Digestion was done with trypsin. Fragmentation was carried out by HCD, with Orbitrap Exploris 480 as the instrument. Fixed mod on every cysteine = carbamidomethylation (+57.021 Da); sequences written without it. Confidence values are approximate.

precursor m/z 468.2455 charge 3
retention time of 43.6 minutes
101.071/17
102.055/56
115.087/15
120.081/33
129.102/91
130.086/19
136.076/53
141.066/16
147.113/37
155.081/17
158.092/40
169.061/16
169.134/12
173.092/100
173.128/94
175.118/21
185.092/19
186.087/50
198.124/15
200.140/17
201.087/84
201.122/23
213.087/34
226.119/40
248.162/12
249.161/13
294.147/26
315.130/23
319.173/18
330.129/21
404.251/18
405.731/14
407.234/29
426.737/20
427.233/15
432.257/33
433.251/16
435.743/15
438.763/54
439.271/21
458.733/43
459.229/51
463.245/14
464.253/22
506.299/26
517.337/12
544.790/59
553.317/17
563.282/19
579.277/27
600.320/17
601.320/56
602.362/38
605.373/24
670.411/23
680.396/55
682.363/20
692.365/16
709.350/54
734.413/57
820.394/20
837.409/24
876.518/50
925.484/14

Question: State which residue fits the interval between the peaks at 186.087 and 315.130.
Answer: A difference of 129.043 is observed; it matches glutamate (E), residue mass 129.043.

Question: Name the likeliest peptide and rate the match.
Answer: NAEPDPVYIKEK, confident

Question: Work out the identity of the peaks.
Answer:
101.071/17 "unknown"
102.055/56 "E immonium"
115.087/15 "unknown"
120.081/33 "unknown"
129.102/91 "y1-H2O"
130.086/19 "y1-NH3"
136.076/53 "Y immonium"
141.066/16 "unknown"
147.113/37 "y1"
155.081/17 "unknown"
158.092/40 "a2"
169.061/16 "b2-NH3"
169.134/12 "unknown"
173.092/100 "unknown"
173.128/94 "unknown"
175.118/21 "unknown"
185.092/19 "unknown"
186.087/50 "b2"
198.124/15 "unknown"
200.140/17 "unknown"
201.087/84 "unknown"
201.122/23 "unknown"
213.087/34 "unknown"
226.119/40 "unknown"
248.162/12 "unknown"
249.161/13 "unknown"
294.147/26 "unknown"
315.130/23 "b3"
319.173/18 "unknown"
330.129/21 "unknown"
404.251/18 "y3"
405.731/14 "unknown"
407.234/29 "unknown"
426.737/20 "unknown"
427.233/15 "unknown"
432.257/33 "unknown"
433.251/16 "unknown"
435.743/15 "unknown"
438.763/54 "y7++"
439.271/21 "unknown"
458.733/43 "unknown"
459.229/51 "unknown"
463.245/14 "unknown"
464.253/22 "unknown"
506.299/26 "unknown"
517.337/12 "y4"
544.790/59 "unknown"
553.317/17 "unknown"
563.282/19 "unknown"
579.277/27 "unknown"
600.320/17 "y10-H2O++"
601.320/56 "unknown"
602.362/38 "unknown"
605.373/24 "unknown"
670.411/23 "unknown"
680.396/55 "y5"
682.363/20 "unknown"
692.365/16 "unknown"
709.350/54 "unknown"
734.413/57 "unknown"
820.394/20 "unknown"
837.409/24 "unknown"
876.518/50 "y7"
925.484/14 "unknown"
Another precursor seems to contribute: AEEVVLM(+15.99)K (2+), giving 201.087 [b2]; 294.147 [y2]; 330.129 [b3]; 407.234 [y3]; 506.299 [y4]; 605.373 [y5]; 734.413 [y6]